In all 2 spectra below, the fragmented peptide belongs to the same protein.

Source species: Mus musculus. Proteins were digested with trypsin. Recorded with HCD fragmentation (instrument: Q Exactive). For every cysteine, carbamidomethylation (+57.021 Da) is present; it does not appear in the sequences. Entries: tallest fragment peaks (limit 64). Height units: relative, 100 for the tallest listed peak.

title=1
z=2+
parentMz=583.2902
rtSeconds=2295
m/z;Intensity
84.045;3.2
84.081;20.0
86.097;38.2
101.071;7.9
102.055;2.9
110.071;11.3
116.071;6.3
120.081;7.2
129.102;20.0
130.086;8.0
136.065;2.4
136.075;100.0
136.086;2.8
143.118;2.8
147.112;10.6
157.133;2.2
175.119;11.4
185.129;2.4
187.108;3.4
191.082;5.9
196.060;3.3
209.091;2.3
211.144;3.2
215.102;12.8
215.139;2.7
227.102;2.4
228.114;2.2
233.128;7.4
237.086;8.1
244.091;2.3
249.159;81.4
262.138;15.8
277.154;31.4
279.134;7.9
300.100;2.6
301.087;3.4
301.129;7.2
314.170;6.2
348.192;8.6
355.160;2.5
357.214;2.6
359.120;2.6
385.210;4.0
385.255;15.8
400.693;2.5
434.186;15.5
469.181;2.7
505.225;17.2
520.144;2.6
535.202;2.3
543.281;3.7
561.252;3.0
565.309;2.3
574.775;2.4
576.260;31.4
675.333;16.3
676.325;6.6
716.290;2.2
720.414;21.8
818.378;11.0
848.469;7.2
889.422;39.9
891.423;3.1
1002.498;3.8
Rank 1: YLAE[Methyl]VAAGDDK
Estimated confidence: 90%
Peak annotations:
immonium K-NH3 84.08
immonium L/I 86.10
y(1)-H2O 129.10
y(1)-NH3 130.09
immonium Y 136.08
y(1) 147.11
LA-CO internal 157.13
LA internal 185.13
AE[Methyl]-CO internal 187.11
AE[Methyl] internal 215.10
AGD internal 244.09
a(2) 249.16
y(2) 262.14
b(2) 277.15
AE[Methyl]V internal 314.17
b(3) 348.19
AGDD internal 359.12
y(8)-H2O++ 400.69
y(4) 434.19
y(5) 505.23
p-NH3++ 574.78
y(6) 576.26
y(7) 675.33
y(8) 818.38
y(9) 889.42
y(10) 1002.50

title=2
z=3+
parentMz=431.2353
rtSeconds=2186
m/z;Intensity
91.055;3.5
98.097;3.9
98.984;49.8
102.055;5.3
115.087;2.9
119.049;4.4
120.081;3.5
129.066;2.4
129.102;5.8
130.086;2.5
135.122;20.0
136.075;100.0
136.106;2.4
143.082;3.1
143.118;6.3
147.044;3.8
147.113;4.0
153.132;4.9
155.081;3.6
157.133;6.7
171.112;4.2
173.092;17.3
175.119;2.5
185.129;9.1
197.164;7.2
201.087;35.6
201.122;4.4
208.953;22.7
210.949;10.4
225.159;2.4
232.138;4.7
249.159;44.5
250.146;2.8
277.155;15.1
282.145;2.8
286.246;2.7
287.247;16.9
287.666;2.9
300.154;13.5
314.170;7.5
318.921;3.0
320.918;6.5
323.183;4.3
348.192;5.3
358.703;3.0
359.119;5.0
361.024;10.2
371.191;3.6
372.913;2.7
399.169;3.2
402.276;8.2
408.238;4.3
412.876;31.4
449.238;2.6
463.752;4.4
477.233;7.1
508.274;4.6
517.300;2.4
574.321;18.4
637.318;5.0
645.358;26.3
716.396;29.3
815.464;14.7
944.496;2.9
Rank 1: YLAEVAAGDDK[Label:13C(6)]K[Label:13C(6)]
Estimated confidence: 99%
Peak annotations:
immonium E 102.06
AA-CO internal 115.09
AG internal 129.07
y(1)-H2O 135.12
immonium Y 136.08
y(1)-NH3 136.11
AA internal 143.08
VA-CO internal 143.12
y(1) 153.13
LA-CO internal 157.13
VA internal 171.11
AE-CO internal 173.09
LA internal 185.13
AE internal 201.09
a(2) 249.16
y(4)-H2O++ 250.15
b(2) 277.16
AEV-H2O internal 282.15
y(2) 287.25
y(5)++ 287.67
AEV internal 300.15
LAE internal 314.17
y(6)++ 323.18
b(3) 348.19
y(7)++ 358.70
AGDD internal 359.12
AEVA internal 371.19
y(3) 402.28
y(8)++ 408.24
a(4) 449.24
y(9)-H2O++ 463.75
b(4) 477.23
y(10)++ 508.27
y(4) 517.30
y(5) 574.32
y(6) 645.36
y(7) 716.40
y(8) 815.46
y(9) 944.50

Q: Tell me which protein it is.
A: 14-3-3 protein zeta/delta (Ywhaz, P63101).

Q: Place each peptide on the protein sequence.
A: YLAEVAAGDDK (128-138), YLAEVAAGDDKK (128-139).

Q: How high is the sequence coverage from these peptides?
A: 12 of 245 residues, which is 5%.